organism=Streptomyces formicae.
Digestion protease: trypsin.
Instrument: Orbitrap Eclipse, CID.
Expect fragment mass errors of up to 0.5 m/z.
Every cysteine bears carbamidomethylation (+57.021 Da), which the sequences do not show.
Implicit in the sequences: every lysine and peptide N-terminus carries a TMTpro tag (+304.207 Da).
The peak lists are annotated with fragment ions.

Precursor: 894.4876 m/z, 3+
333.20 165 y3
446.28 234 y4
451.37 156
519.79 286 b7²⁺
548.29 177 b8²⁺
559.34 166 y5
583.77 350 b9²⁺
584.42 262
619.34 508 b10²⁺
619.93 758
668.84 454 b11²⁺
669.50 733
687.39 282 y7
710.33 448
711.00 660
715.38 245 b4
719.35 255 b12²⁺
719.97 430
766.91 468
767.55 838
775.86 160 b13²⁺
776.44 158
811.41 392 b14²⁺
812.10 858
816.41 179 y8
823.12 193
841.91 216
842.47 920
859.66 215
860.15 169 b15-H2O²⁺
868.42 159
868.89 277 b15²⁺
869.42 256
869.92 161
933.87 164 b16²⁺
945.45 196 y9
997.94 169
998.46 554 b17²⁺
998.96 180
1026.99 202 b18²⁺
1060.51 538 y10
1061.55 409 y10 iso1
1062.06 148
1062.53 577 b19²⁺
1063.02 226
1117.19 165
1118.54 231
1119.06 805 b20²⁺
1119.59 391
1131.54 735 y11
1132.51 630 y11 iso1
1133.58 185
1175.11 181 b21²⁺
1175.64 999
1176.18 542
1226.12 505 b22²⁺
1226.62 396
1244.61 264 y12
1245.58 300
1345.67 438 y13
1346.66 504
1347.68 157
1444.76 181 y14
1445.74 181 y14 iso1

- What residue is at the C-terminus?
  It is arginine (R).

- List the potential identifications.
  {"SADHPLLGAAVTLADEEGALLTGR": "confident, 99%"}

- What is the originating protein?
  Malonyl CoA-acyl carrier protein transacylase (KY5_7338, A0A291QLG2), residues 940 to 963.

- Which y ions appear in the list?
  y3, y4, y5, y7, y8, y9, y10, y11, y12, y13 and y14.